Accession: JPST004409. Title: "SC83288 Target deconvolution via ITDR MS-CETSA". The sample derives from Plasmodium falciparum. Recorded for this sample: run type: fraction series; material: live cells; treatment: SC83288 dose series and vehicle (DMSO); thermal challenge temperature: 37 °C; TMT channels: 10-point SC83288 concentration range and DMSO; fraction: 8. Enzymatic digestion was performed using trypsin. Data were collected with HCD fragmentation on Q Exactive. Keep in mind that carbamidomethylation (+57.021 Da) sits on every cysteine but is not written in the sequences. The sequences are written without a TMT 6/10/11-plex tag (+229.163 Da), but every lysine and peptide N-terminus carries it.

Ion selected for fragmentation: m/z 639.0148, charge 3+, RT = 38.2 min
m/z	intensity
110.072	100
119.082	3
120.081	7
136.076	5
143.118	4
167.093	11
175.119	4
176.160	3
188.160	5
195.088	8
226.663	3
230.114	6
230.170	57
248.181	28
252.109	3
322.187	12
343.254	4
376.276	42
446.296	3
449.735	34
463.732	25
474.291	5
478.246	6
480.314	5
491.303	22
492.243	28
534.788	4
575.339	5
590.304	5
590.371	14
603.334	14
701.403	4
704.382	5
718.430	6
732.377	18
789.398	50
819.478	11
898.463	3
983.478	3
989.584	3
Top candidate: PFEEGHGITQVDK
Match confidence: high
PTMs: only the fixed ones
Formula: C80[13C]8H137N19[15N]2O26
Error: -1.4 ppm
Explained intensity: 79%
Cleavages seen: 11 of 12
Measured neutral mass: 1914.023 Da
Residues whose order the peaks leave open: P1-F2
Matched peaks: y1 +K = 376.276, y2 +D = 491.303, y3 +V = 590.371, y4 +Q = 718.430, y5 +T = 819.478, y7 +GI = 989.584, b2 +PF = 474.291, b3 +E = 603.334, b4 +E = 732.377, b5 +G = 789.398, b6(2+) +H = 463.732, b7 +G = 983.478, b7(2+) = 492.243, y4-NH3 = 701.403, b9-H2O(2+) = 590.304, a2 = 446.296, a3 = 575.339, a4 = 704.382, internal GH-CO = 167.093, internal GH = 195.088, internal TQ = 230.114, internal GHG = 252.109, imm(H) = 110.072, imm(F) = 120.081, whole tag = 230.170